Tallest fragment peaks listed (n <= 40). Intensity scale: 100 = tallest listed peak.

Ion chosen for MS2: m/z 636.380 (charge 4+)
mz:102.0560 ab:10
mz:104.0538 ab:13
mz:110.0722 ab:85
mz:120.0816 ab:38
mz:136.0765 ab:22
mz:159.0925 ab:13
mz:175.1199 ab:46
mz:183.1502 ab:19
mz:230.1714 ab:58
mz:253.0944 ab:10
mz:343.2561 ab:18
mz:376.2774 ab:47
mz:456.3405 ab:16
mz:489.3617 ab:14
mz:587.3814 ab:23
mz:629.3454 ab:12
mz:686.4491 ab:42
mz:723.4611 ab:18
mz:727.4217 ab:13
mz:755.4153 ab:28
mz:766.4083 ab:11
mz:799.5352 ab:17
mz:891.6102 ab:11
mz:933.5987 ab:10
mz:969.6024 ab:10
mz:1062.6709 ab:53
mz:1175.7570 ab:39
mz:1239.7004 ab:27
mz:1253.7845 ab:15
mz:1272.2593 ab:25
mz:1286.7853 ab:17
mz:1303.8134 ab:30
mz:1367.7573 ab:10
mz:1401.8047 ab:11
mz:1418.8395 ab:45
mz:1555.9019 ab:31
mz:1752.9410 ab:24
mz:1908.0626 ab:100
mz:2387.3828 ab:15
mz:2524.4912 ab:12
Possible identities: {"(+229.16)-ILMVLTSHDQLGNTGK(+229.16)K(+229.16)": "99%"}
Mods: a TMT 6/10/11-plex tag on the N-terminus, a TMT 6/10/11-plex tag on K16 and a TMT 6/10/11-plex tag on K17 | Calculated monoisotopic mass: 2541.4921 Da | Bonds covered: 12 of 16 | Precursor neutral mass: 2541.491 Da
Ion assignments:
376.28: y1
891.61: y4
1062.67: y6
1175.76: y7
1303.81: y8
1418.84: y9
1555.90: y10
343.26: b1
456.34: b2
587.38: b3
686.45: b4
799.54: b5
1239.70: b9
1367.76: b10
1286.79: y8-17
1401.80: y9-17
969.60: b7-18
253.09: internal HD
104.05: immonium M
110.07: immonium H
230.17: tag ion

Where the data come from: Material from Cupriavidus necator H16 was analysed. Sample conditions: strain: H16; material: cells. The digestion used trypsin. Instrument used: Q Exactive. Fragment peaks have been charge-reduced to 1+ wherever their charge could be determined.